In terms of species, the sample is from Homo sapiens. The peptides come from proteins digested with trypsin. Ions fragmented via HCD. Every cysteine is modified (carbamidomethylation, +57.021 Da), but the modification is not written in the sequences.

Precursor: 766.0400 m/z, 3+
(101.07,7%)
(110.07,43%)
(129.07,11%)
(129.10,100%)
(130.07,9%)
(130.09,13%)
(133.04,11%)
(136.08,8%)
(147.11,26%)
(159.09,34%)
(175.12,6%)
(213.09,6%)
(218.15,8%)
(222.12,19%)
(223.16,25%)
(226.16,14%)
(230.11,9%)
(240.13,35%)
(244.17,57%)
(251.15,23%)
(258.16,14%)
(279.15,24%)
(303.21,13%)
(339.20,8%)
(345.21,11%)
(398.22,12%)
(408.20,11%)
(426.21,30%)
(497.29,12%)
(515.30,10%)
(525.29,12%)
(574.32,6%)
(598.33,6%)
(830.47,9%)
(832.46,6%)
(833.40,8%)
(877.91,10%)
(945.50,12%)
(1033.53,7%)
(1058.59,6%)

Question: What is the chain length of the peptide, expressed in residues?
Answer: Number of residues: 19.

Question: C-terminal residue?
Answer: Lysine, K.

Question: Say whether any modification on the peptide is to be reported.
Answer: The answer is yes: cyclisation to pyroglutamate on the N-terminus.

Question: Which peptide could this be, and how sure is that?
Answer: (pyro)-QKWVQDSMDHLDKQTQTPK
Reliability: firm

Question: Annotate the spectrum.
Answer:
* 147.11 = y1
* 244.17 = y2
* 345.21 = y3
* 574.32 = y5
* 830.47 = y7
* 945.50 = y8
* 1058.59 = y9
* 598.33 = y10^2
* 240.13 = b2
* 426.21 = b3
* 525.29 = b4
* 129.10 = y1-H2O
* 130.09 = y1-NH3
* 226.16 = y2-H2O
* 877.91 = y15-NH3^2
* 222.12 = b2-H2O
* 408.20 = b3-H2O
* 398.22 = a3
* 497.29 = a4
* 223.16 = internal HL-CO
* 230.11 = internal QT
* 251.15 = internal HL
* 101.07 = immonium Q
* 110.07 = immonium H
* 159.09 = immonium W

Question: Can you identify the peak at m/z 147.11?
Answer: The peak at m/z 147.11 comes from y1, that is, the last residue (K), charge 1+.

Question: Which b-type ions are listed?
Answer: b2, b3 and b4.